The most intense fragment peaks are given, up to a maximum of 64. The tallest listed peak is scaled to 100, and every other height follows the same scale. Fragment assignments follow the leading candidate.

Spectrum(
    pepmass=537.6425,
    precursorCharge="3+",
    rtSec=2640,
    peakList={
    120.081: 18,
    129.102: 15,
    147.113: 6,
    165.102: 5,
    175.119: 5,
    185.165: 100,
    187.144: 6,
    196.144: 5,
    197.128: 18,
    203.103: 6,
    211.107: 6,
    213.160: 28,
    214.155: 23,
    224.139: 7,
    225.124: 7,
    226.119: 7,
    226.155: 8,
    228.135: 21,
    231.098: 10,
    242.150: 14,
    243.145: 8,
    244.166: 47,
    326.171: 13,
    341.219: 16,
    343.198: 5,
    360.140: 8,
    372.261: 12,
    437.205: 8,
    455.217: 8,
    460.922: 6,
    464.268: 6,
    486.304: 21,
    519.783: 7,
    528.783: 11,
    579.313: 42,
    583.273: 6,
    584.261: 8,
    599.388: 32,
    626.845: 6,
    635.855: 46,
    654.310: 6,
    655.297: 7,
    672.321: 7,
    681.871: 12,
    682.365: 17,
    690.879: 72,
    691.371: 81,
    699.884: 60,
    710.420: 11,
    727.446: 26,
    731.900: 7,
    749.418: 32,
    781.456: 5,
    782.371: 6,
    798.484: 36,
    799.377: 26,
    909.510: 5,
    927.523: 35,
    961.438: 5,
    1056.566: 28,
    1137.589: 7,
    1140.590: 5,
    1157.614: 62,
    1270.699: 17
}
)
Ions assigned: 129.102 [y(1)-H2O] | 147.113 [y(1)] | 185.165 [a(2)] | 203.103 [internal-TE-CO] | 213.160 [b(2)] | 214.155 [internal-QL-CO] | 226.155 [y(2)-H2O] | 228.135 [internal-VQ] | 231.098 [internal-TE] | 242.150 [internal-QL] | 243.145 [internal-NK] | 244.166 [y(2)] | 341.219 [b(3)] | 343.198 [internal-QLT] | 360.140 [internal-TEE] | 372.261 [y(3)] | 464.268 [y(8)²⁺] | 486.304 [y(4)] | 519.783 [y(9)-H2O²⁺] | 528.783 [y(9)²⁺] | 579.313 [y(10)²⁺] | 599.388 [y(5)] | 626.845 [y(11)-H2O²⁺] | 635.855 [y(11)²⁺] | 690.879 [y(12)-H2O²⁺] | 691.371 [y(12)-NH3²⁺] | 699.884 [y(12)²⁺] | 710.420 [y(6)-NH3] | 727.446 [y(6)] | 749.418 [y(13)²⁺] | 781.456 [y(7)-NH3] | 798.484 [y(7)] | 909.510 [y(8)-H2O] | 927.523 [y(8)] | 1056.566 [y(9)] | 1140.590 [y(10)-NH3] | 1157.614 [y(10)] | 1270.699 [y(11)]
Top hit: IVQLTEEAQLNKPK (0.99)
Modified residues: none
Calculated mass: 1609.9039 Da
Intensity explained: 81%
Cleavages seen: 13 of 13
Protein match: Cadmium/zinc-transporting ATPase hma1 (KIW84_042571, A0A9D4XBI5)
Protein positions: 342-355
Taxon: Pisum sativum
Measured neutral mass: 1609.906 Da

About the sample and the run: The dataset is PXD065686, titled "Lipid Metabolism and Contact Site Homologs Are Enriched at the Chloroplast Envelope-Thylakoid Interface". Species sampled: Lathyrus oleraceus. Sample conditions: material: chloroplast membrane fraction; extract: sucrose gradient membrane fraction, in-gel tryptic digest. The protease here was trypsin. The peptides were measured on Orbitrap Eclipse.